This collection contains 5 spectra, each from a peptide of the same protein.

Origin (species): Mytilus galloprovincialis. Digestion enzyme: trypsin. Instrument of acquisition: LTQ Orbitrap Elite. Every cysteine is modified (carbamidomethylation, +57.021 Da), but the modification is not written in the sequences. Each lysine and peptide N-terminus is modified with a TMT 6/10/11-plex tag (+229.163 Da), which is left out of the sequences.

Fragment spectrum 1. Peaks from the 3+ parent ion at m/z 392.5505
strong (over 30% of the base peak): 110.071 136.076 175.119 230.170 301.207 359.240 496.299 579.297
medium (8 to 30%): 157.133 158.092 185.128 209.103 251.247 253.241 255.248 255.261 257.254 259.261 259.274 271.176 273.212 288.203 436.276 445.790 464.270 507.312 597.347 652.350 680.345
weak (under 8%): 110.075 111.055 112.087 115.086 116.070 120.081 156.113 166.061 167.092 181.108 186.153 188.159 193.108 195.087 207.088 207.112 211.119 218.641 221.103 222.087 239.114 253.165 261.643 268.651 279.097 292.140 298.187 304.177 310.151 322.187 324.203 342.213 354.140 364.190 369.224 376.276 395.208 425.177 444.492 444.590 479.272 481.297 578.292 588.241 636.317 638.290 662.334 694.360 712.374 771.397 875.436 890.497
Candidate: AYDTHAIR, very high, 99%
Peak labels: [(110.07, "Imm-H"), (112.09, "Imm-R-17"), (136.08, "Imm-Y"), (157.13, "internal-AI-28"), (158.09, "y1-17"), (175.12, "y1"), (181.11, "internal-HA-28"), (185.13, "internal-AI"), (209.10, "internal-HA"), (211.12, "internal-TH-28"), (221.10, "internal-TH-18"), (230.17, "tag ion"), (239.11, "internal-TH"), (271.18, "y2-17"), (273.21, "a1"), (279.10, "internal-YD"), (288.20, "y2"), (292.14, "internal-THA-18"), (301.21, "b1"), (310.15, "internal-THA"), (322.19, "internal-HAI"), (342.21, "y3-17"), (354.14, "internal-DTH"), (359.24, "y3"), (425.18, "internal-DTHA"), (436.28, "a2"), (464.27, "b2"), (479.27, "y4-17"), (496.30, "y4"), (579.30, "b3"), (597.35, "y5"), (652.35, "a4"), (662.33, "b4-18"), (680.35, "b4"), (694.36, "y6-18"), (712.37, "y6"), (875.44, "y7")]

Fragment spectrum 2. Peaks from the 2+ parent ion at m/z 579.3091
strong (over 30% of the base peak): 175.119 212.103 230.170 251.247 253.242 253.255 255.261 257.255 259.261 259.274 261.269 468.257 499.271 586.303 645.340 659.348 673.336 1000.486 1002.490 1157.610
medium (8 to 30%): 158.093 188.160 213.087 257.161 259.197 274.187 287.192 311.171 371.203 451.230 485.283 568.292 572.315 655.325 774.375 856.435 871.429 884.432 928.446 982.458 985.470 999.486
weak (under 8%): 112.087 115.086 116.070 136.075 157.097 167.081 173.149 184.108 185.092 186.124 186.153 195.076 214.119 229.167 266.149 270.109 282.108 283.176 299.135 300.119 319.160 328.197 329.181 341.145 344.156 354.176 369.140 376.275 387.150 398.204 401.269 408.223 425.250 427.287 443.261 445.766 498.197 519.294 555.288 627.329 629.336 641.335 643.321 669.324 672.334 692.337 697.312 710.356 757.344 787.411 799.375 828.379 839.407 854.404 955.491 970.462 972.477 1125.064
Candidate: GPDSSPNVR, very high, 99%
Peak labels: [(112.09, "Imm-R-17"), (158.09, "y1-17"), (175.12, "y1"), (230.17, "tag ion"), (257.16, "y2-17"), (259.20, "a1"), (274.19, "y2"), (282.11, "internal-PDS-18"), (287.19, "b1"), (299.14, "internal-SPN"), (300.12, "internal-PDS"), (311.17, "internal-PNV"), (371.20, "y3-17"), (387.15, "internal-PDSS"), (398.20, "internal-SPNV"), (468.26, "y4-17"), (485.28, "y4"), (499.27, "b3"), (555.29, "y5-17"), (568.29, "b4-18"), (572.32, "y5"), (586.30, "b4"), (641.34, "y6-18"), (645.34, "a5"), (655.33, "b5-18"), (659.35, "y6"), (673.34, "b5"), (757.34, "y7-17"), (774.38, "y7"), (854.40, "y8-17"), (856.44, "a7"), (871.43, "y8"), (884.43, "b7"), (1157.61, "precursor")]

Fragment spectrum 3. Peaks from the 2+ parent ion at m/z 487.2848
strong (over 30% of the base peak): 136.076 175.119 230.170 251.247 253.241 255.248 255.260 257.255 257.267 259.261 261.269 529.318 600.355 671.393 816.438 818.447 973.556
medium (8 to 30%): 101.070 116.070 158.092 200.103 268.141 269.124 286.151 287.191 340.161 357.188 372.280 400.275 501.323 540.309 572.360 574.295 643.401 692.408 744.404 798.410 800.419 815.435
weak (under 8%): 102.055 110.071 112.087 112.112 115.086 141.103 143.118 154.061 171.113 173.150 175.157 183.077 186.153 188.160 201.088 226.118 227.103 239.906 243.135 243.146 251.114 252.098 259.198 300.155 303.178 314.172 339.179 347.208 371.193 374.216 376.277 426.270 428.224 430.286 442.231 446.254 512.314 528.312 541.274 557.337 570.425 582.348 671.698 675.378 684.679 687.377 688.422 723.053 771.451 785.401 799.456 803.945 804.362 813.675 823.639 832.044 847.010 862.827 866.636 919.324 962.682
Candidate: GLEAAQR, very high, 99%
Peak labels: [(101.07, "Imm-Q"), (102.06, "Imm-E"), (112.09, "Imm-R-17"), (158.09, "y1-17"), (175.12, "y1"), (230.17, "tag ion"), (259.20, "a1"), (286.15, "y2-17"), (287.19, "b1"), (303.18, "y2"), (314.17, "internal-LEA"), (357.19, "y3-17"), (372.28, "a2"), (374.22, "y3"), (400.28, "b2"), (428.22, "y4-17"), (501.32, "a3"), (529.32, "b3"), (572.36, "a4"), (574.30, "y5"), (582.35, "b4-18"), (600.36, "b4"), (643.40, "a5"), (671.39, "b5"), (687.38, "y6"), (771.45, "a6"), (799.46, "b6"), (973.56, "precursor")]

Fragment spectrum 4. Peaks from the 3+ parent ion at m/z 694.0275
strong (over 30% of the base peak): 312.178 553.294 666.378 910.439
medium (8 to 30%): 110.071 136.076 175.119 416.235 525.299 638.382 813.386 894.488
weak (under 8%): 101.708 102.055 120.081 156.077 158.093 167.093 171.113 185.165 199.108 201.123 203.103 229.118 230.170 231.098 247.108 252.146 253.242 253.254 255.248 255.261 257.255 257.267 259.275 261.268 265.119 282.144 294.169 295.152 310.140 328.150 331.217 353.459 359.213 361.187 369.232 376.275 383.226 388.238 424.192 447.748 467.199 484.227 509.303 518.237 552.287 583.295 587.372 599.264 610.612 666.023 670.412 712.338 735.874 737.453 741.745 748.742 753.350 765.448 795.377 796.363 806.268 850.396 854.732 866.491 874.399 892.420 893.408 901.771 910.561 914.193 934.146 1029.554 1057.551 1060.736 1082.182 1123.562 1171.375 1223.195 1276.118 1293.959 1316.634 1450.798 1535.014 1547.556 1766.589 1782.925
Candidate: EGHIVEYIPTEVGDHR, very high, 99%
Peak labels: [(102.06, "Imm-E"), (110.07, "Imm-H"), (136.08, "Imm-Y"), (158.09, "y1-17"), (171.11, "internal-PT-28"), (175.12, "y1"), (199.11, "internal-PT"), (201.12, "internal-VE-28"), (203.10, "internal-TE-28"), (229.12, "internal-VE"), (230.17, "tag ion"), (231.10, "internal-TE"), (294.17, "y2-18"), (295.15, "y2-17"), (310.14, "internal-PTE-18"), (312.18, "y2"), (328.15, "internal-PTE"), (331.22, "a1"), (359.21, "b1"), (383.23, "b5^2+"), (388.24, "a2"), (416.24, "b2"), (447.75, "b6^2+"), (467.20, "y4-17"), (484.23, "y4"), (525.30, "a3"), (553.29, "b3"), (583.30, "y5"), (599.26, "internal-PTEVGD"), (638.38, "a4"), (666.38, "b4"), (712.34, "y6"), (737.45, "a5"), (765.45, "b5"), (795.38, "y7-18"), (796.36, "y7-17"), (813.39, "y7"), (866.49, "a6"), (892.42, "y8-18"), (893.41, "y8-17"), (894.49, "b6"), (910.44, "y8"), (1029.55, "a7"), (1057.55, "b7")]

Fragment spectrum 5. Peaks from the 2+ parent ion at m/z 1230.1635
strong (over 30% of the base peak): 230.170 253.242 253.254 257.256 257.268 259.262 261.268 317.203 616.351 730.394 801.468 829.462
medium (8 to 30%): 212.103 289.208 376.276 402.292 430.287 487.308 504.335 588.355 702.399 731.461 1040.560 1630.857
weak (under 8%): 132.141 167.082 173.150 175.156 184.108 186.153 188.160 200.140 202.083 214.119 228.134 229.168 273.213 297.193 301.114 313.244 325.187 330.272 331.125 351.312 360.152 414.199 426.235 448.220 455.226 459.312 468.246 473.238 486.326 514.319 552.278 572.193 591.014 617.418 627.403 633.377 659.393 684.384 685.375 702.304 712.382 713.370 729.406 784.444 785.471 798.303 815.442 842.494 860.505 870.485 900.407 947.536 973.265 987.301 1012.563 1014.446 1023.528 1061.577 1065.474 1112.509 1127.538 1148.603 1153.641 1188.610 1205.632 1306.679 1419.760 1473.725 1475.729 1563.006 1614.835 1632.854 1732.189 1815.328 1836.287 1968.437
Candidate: SLGENVPNLTGSNSENIQK, very high, 99%
Peak labels: [(184.11, "internal-PN-28"), (200.14, "internal-NL-28"), (202.08, "internal-SN"), (212.10, "internal-PN"), (214.12, "internal-NV"), (228.13, "internal-NL"), (230.17, "tag ion"), (289.21, "a1"), (301.11, "internal-GEN"), (317.20, "b1"), (325.19, "internal-PNL"), (331.13, "internal-NSE"), (360.15, "internal-TGSN"), (376.28, "y1"), (402.29, "a2"), (414.20, "internal-LGEN"), (426.24, "internal-PNLT"), (430.29, "b2"), (459.31, "a3"), (486.33, "y2-18"), (487.31, "b3"), (504.34, "y2"), (588.36, "a4"), (616.35, "b4"), (617.42, "y3"), (702.40, "a5"), (712.38, "b5-18"), (713.37, "b5-17"), (730.39, "b5"), (731.46, "y4"), (801.47, "a6"), (829.46, "b6"), (842.49, "y5-18"), (860.51, "y5"), (947.54, "y6"), (1012.56, "a8"), (1023.53, "b8-17"), (1040.56, "b8"), (1061.58, "y7"), (1148.60, "y8"), (1153.64, "b9"), (1188.61, "y9-17"), (1205.63, "y9"), (1306.68, "y10"), (1419.76, "y11"), (1630.86, "y13")]

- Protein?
  Filamin (MGAL_10B000650, A0A8B6DL76).